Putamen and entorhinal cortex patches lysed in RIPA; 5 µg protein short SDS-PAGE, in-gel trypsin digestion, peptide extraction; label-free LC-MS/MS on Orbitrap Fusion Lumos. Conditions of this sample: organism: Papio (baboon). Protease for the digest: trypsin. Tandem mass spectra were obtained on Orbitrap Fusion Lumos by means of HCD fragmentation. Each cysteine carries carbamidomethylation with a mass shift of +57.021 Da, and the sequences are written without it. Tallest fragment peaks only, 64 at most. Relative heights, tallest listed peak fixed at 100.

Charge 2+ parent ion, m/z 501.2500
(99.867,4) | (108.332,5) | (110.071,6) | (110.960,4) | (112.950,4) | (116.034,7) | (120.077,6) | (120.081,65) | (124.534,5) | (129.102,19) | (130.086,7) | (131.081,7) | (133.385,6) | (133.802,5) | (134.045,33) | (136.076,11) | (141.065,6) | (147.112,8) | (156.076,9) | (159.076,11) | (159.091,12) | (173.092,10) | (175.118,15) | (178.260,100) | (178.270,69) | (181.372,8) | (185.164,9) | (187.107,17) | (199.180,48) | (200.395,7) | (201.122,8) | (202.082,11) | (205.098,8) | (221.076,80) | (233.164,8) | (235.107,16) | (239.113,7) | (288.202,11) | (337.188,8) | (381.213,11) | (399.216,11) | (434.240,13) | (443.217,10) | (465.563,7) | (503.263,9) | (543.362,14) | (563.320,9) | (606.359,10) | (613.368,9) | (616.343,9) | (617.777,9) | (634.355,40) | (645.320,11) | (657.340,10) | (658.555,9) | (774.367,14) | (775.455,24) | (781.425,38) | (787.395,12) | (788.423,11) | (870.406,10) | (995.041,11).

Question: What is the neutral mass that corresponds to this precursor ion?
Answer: Multiplying (m/z − 1.00728) by 2 gives a neutral mass of 1000.485 Da.

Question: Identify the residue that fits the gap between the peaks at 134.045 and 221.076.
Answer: The difference is 87.031, which corresponds to serine (S), residue mass 87.032.

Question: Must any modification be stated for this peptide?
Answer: No, none.

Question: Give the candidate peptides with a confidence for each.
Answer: KSFASLFSD
Posterior probability: 99%

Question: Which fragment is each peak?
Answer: y1-H2O+ at 116.03; imm(F) at 120.08; y1+ at 134.05; y2+ at 221.08; b4+ at 434.24; b5-H2O+ at 503.26; a6+ at 606.36; b6-H2O+ at 616.34; b6+ at 634.36; b7+ at 781.43

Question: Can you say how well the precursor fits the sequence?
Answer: -1.1 ppm, based on a calculated m/z of 501.2506.

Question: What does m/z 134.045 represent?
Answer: Ion: y1+. m/z: 134.045. Corresponds to the last residue (D), charge 1+.

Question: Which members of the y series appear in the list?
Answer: y1 and y2.